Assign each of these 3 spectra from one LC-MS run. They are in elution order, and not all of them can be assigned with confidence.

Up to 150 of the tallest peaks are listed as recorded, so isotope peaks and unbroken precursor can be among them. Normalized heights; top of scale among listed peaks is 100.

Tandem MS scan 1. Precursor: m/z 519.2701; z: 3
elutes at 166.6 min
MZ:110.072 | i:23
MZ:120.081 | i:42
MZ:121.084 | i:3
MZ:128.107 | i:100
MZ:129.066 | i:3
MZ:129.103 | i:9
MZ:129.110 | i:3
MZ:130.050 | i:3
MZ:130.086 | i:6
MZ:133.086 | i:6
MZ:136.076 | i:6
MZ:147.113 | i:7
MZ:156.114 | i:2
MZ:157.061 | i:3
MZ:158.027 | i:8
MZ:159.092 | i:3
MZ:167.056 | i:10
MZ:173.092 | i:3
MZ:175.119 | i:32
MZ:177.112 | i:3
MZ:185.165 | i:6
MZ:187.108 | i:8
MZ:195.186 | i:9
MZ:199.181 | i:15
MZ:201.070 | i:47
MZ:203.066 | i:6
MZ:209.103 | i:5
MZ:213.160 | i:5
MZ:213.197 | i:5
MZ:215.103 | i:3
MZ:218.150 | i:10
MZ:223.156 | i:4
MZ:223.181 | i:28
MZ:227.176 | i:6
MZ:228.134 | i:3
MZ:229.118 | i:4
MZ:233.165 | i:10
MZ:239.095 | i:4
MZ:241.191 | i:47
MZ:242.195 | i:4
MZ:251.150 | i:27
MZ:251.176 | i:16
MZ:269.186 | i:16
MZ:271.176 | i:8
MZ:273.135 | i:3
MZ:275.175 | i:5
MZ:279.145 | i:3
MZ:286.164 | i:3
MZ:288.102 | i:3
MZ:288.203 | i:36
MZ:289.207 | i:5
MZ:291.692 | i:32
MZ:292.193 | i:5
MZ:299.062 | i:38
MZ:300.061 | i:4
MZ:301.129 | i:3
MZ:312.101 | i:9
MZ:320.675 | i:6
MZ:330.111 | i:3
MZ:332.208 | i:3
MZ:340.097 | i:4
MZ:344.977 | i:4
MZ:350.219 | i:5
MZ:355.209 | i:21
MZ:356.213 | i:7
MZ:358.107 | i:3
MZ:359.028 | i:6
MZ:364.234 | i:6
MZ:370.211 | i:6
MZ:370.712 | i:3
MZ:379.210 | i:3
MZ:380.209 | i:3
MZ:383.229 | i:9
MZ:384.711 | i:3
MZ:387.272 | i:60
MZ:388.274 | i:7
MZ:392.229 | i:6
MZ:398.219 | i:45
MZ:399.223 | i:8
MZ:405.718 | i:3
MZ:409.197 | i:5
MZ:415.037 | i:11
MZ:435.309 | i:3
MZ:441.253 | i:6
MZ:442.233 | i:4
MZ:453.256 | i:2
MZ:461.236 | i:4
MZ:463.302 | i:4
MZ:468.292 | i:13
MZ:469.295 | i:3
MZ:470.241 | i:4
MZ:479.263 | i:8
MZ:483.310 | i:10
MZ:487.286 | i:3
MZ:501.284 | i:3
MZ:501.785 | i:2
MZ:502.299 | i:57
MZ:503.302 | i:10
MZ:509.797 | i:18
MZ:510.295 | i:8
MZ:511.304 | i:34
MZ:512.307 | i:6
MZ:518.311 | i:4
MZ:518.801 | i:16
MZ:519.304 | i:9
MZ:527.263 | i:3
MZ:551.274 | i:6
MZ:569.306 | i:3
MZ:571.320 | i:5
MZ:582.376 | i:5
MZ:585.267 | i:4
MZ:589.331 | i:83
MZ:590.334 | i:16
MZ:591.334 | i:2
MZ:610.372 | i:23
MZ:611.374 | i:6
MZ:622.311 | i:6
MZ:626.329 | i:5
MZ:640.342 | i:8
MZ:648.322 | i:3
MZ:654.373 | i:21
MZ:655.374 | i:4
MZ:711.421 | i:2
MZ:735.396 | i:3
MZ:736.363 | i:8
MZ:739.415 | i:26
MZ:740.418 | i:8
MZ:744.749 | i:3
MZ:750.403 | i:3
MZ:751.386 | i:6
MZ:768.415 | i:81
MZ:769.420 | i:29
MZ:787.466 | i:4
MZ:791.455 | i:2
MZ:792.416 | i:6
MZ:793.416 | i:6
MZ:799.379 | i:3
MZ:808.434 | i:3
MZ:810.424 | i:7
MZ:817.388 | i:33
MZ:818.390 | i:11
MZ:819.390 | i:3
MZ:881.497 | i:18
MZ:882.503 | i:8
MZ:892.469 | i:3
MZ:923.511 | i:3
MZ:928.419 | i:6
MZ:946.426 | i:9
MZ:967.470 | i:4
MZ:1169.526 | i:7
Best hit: FIHLVEC[Nethylmaleimide]SDVLR [99%]
Ion assignments:
ion	m/z
y1	175.119
y2	288.203
y3	387.272
y4	502.299
y5	589.331
y6	817.388
y6++	409.197
y7	946.426
y10++	648.322
b3	398.219
b4	511.304
b5	610.372
b6	739.415
b6++	370.211
b7	967.470
b9	1169.526
b9++	585.267
y2-NH3	271.176
y5-H2O	571.320
y5-H2O++	286.164
y6-H2O	799.379
y7-H2O	928.419
b3-H2O	380.209
a2	233.165
a4	483.310
a5	582.376
a6	711.421
internal-HLV	350.219
internal-IHL	364.234
internal-IHLV	463.302
internal-HLVE	479.263
imm H	110.072
imm F	120.081
imm F isotope	121.084
y2 isotope	289.207
b6++ isotope	370.712
y3 isotope	388.274
b3 isotope	399.223
y4 isotope	503.302
b4 isotope	512.307
y5 isotope	590.334
y5 2nd isotope	591.334
b5 isotope	611.374
b6 isotope	740.418
y6 isotope	818.390
y6 2nd isotope	819.390

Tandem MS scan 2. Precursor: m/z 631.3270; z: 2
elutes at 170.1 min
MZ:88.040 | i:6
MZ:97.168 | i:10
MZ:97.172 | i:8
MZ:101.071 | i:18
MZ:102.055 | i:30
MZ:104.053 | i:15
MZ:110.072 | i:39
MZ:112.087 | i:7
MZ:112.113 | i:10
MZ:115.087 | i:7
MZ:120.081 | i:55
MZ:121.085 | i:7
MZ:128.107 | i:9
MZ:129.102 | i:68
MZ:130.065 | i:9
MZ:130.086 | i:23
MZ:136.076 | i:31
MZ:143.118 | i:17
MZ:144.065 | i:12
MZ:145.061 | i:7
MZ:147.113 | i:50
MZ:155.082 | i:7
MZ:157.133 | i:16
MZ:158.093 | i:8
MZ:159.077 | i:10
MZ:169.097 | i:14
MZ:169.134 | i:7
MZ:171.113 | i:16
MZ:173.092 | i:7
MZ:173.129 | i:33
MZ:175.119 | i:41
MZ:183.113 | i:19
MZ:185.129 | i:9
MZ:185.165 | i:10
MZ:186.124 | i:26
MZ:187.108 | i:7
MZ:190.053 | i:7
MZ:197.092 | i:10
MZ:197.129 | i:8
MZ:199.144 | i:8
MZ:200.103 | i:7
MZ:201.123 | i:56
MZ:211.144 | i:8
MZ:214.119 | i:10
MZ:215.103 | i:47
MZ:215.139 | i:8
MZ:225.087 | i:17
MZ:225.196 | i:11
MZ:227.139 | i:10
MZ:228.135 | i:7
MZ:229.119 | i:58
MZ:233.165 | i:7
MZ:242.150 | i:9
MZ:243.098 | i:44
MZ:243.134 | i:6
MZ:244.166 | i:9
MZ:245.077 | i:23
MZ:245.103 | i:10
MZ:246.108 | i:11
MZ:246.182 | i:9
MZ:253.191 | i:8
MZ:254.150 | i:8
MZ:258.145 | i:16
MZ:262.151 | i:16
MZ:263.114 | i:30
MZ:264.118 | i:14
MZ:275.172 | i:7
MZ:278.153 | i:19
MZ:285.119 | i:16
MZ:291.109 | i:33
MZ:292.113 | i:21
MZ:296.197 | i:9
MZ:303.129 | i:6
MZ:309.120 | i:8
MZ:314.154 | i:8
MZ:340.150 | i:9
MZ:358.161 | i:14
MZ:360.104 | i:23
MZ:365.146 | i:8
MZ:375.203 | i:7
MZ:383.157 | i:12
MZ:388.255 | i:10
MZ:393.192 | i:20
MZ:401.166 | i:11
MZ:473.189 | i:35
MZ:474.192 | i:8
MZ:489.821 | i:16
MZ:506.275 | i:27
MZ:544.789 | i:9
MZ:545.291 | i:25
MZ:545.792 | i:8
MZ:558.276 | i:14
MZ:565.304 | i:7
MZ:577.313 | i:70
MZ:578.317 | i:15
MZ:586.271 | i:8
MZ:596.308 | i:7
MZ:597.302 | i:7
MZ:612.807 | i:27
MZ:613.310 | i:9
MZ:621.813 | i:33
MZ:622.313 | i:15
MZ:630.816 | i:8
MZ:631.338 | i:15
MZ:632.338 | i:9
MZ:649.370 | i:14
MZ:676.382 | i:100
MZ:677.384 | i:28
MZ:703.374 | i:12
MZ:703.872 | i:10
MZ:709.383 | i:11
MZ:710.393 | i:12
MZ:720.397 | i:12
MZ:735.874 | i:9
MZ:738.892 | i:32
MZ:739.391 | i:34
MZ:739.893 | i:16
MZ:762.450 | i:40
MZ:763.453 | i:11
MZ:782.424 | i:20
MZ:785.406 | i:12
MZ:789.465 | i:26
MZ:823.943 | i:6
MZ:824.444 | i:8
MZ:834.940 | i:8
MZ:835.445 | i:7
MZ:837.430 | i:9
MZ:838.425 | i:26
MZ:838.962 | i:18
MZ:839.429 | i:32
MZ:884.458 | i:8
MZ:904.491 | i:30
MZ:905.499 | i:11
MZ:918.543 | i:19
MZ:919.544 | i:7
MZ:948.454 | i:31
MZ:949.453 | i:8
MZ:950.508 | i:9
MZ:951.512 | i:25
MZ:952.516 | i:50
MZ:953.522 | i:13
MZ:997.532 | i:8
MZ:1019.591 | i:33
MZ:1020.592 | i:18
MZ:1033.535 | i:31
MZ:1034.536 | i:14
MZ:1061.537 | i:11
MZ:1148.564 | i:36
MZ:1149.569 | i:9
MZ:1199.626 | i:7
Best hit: LDEDIVALMSR [99%]
Ion assignments:
ion	m/z
y1	175.119
y2	262.151
y3	393.192
y4	506.275
y5	577.313
y6	676.382
y7	789.465
y8	904.491
y9	1033.535
y10	1148.564
b2	229.119
b3	358.161
b4	473.189
b5	586.271
y1-NH3	158.093
b3-H2O	340.150
a2	201.123
a5	558.276
internal-DED	360.104
imm D	88.040
imm E	102.055
imm M	104.053
imm R-NH3	112.087
b4 isotope	474.192
y5 isotope	578.317
y6 isotope	677.384
y8 isotope	905.499
y9 isotope	1034.536
y10 isotope	1149.569

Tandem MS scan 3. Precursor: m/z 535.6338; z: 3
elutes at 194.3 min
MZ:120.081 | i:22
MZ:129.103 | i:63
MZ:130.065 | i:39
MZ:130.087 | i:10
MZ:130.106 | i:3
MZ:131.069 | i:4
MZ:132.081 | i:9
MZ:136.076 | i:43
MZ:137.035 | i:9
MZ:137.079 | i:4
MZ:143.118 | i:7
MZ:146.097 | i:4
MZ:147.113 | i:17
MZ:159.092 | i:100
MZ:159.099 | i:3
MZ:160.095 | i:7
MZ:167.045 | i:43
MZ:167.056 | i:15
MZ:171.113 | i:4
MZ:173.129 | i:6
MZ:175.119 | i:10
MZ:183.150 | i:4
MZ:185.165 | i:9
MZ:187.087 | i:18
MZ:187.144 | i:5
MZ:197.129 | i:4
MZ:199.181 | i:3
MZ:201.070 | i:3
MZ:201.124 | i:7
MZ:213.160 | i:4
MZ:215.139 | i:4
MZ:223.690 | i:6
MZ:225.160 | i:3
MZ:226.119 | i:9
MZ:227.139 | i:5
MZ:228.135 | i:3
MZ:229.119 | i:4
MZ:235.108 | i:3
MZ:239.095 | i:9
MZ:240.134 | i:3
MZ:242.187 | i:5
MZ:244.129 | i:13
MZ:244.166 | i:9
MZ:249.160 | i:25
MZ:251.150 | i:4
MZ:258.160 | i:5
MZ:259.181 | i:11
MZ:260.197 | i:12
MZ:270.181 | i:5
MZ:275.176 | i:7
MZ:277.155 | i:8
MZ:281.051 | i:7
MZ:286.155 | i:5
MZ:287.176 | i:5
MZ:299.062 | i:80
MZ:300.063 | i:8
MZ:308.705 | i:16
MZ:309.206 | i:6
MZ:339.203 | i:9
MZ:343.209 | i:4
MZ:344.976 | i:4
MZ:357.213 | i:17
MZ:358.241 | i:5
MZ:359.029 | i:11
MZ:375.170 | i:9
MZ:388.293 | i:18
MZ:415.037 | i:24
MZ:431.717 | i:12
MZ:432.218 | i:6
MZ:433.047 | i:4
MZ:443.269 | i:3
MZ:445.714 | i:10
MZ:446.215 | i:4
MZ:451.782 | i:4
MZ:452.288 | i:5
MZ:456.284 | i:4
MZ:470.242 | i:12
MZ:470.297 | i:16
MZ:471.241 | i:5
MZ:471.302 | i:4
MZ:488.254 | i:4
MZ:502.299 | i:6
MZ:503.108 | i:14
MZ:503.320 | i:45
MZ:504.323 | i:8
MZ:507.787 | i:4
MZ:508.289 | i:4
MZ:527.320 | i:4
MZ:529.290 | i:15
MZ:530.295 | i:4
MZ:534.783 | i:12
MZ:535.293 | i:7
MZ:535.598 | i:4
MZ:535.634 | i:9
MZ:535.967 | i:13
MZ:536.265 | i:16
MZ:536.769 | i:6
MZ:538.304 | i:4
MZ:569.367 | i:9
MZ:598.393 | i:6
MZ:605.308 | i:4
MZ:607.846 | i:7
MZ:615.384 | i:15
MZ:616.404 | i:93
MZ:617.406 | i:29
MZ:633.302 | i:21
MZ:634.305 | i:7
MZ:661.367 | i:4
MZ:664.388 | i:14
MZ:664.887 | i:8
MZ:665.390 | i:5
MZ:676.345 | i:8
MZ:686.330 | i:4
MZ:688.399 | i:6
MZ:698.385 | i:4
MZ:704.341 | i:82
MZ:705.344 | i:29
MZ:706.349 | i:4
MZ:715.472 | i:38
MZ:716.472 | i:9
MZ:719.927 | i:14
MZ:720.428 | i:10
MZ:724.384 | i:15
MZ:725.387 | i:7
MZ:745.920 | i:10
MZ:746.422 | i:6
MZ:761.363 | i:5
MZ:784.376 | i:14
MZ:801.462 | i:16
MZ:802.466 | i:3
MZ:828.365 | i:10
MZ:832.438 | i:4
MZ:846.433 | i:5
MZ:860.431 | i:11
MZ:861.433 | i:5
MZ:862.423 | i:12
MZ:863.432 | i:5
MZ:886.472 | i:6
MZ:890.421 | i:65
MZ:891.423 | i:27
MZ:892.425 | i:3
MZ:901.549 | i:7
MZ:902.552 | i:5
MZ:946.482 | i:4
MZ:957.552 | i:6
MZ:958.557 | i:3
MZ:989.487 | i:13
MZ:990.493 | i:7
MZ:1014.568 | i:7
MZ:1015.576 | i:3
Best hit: KPDFRDMVDIKIK [70%]
Ion assignments:
ion	m/z
y1	147.113
y2	260.197
y3	388.293
y5	616.404
y5++	308.705
y6	715.472
y6++	358.241
b4	488.254
b7	890.421
b7++	445.714
b8	989.487
y1-H2O	129.103
y1-NH3	130.087
y2-H2O	242.187
y5-H2O	598.393
b4-H2O	470.242
a7	862.423
precursor+++	535.634
internal-DIK	357.213
internal-VDIK	456.284
internal-DIKI	470.297
imm F	120.081
y1-H2O isotope	130.106
y5++ isotope	309.206
b7++ isotope	446.215
b4-H2O isotope	471.241
internal-DIKI isotope	471.302
precursor+++ isotope	535.967
y5 isotope	617.406
y6 isotope	716.472
a7 isotope	863.432
b7 isotope	891.423
b7 2nd isotope	892.425
b8 isotope	990.493
Looks chimeric with: LGVWLDLVR [z=2] - b2 171.113, y1 175.119, b3 270.181, y4 502.299, y5 615.384, y6 801.462, y8 957.552

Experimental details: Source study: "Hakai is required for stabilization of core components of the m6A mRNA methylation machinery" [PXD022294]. The sample material stems from Drosophila melanogaster. The study asks how the E3 ubiquitin ligase Hakai contributes to the m6A mRNA methyltransferase complex in Drosophila S2R+ cells. Proteome analyses compared Hakai-depleted cells with lacZ dsRNA control cells using SILAC forward and reverse label swaps, and label-free proteomes were acquired for control knockdowns. Recorded for this sample: strain: S2R+; material: cells; genotype: control knockdown (lacZ dsRNA). Digest: trypsin. Fragmentation was carried out by HCD, with Q Exactive Plus as the instrument.